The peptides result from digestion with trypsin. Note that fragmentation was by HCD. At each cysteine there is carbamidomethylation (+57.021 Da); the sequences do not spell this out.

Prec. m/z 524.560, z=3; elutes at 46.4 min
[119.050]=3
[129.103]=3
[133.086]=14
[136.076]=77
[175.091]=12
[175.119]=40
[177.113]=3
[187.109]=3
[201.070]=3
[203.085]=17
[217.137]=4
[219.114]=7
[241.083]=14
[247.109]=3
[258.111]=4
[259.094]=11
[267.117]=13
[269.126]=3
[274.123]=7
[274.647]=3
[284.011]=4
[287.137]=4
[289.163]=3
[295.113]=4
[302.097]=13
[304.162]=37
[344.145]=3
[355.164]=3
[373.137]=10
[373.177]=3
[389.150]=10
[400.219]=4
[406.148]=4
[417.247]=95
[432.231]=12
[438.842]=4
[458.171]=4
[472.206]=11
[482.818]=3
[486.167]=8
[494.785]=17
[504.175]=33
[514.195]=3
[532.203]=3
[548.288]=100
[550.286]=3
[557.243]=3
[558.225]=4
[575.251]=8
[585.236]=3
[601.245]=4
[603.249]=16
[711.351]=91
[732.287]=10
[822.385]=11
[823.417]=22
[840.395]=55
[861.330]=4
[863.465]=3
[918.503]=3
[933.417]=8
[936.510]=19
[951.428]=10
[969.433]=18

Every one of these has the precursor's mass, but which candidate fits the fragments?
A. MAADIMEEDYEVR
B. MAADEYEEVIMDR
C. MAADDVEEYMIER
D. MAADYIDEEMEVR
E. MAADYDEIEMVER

Choice C, MAADDVEEYMIER.

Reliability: high
Marked peaks: 136.076 Imm-Y | 175.091 a2 | 175.119 y1 | 203.085 b2 | 241.083 EE-H2O internal | 258.111 AAD internal | 259.094 EE internal | 267.117 YM-CO internal | 274.123 b3 | 274.647 y4++ | 287.137 y2-NH3 | 295.113 YM internal | 302.097 ADD internal | 304.162 y2 | 344.145 DVE internal | 373.137 AADD internal | 389.150 b4 | 400.219 y3-NH3 | 417.247 y3 | 486.167 b5-H2O | 504.175 b5 | 548.288 y4 | 575.251 a6 | 585.236 b6-H2O | 603.249 b6 | 711.351 y5 | 732.287 b7 | 822.385 y6-H2O | 840.395 y6 | 861.330 b8 | 951.428 y7-H2O | 969.433 y7